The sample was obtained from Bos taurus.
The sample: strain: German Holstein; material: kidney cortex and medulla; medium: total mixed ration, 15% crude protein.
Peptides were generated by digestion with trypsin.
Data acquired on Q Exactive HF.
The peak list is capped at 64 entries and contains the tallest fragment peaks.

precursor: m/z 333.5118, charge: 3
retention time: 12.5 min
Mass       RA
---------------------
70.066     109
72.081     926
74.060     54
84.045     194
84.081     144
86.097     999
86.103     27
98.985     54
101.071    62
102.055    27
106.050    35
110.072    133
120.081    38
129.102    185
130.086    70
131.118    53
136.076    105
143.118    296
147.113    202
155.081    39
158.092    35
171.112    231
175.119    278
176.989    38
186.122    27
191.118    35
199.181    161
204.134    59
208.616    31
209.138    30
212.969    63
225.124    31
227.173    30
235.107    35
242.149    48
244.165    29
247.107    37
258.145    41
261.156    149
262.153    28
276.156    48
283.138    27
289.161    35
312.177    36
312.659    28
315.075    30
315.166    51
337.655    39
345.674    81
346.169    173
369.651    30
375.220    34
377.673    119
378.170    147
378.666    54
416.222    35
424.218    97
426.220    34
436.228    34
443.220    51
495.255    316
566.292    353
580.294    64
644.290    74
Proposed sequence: IIQAM[Oxidation]NHR, very high, 99%
Molecular formula: C41H71N15O12S; Mass error: +0.8 ppm; Explained intensity: 32%; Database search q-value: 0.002; Species: Bos taurus; Order taken from the database: A4-M5
Fragment matches: 86.097 = imm. L/I, 175.119 = y1+, 84.045 = imm. Q-NH3, 199.181 = a2+, 378.170 = y6-NH3++, 110.072 = imm. H, 644.290 = y5+, 580.294 = y5-CH4SO+, 101.071 = imm. Q, 443.220 = y7++, 312.177 = y2+, 158.092 = y1-NH3+, 426.220 = y3+, 227.173 = b2+
Likely co-fragmented peptide: VAAYGGK (2+), giving 147.113 = y1+, 171.112 = b2+, 204.134 = y2+, 242.149 = b3+, 261.156 = y3+, 424.218 = y4+, 495.255 = y5+, 566.292 = y6+